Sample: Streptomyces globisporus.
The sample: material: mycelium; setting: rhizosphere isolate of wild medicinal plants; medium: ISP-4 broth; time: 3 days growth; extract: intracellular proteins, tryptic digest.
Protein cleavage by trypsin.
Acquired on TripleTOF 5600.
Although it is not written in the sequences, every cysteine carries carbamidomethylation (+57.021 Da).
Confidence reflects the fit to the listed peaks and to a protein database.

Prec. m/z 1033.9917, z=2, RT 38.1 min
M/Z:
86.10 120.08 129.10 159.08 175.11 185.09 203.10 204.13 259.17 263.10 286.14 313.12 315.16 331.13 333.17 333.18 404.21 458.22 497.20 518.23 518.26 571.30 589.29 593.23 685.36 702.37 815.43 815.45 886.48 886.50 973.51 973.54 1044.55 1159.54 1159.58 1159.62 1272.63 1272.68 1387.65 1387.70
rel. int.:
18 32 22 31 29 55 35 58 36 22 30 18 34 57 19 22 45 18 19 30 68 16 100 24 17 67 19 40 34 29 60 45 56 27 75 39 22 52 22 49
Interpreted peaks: immonium L/I at 86.10 | immonium F at 120.08 | int(TG) at 159.08 | a2+ at 175.11 | b2-H2O+ at 185.09 | b2+ at 203.10 | y2+ at 204.13 | int(DF) at 263.10 | b3-H2O+ at 286.14 | y3-H2O+ at 315.16 | int(TGGD) at 331.13 | y3+ at 333.17 | y4+ at 404.21 | y5+ at 518.26 | y12-H2O++ at 571.30 | y6+ at 589.29 | y7-NH3+ at 685.36 | y7+ at 702.37 | y8+ at 815.45 | y9+ at 886.50 | y10+ at 973.54 | y11+ at 1044.55 | y12+ at 1159.58 | y13+ at 1272.68 | y14+ at 1387.70
Peptide: TTTGGDFDLDASALLANAEGK (confidence 99%)
Modified residues: none; Molecular formula: C87H139N23O35; Precursor error: -5.6 ppm; Backbone bonds with an ion: 14 of 20; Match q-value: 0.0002; Protein match: Tellurium resistance protein TerD (SGL43_01484, A0ABM9GSL6); Position in protein: 33-53; Stretches of unproven order: T3-F7, G20-K21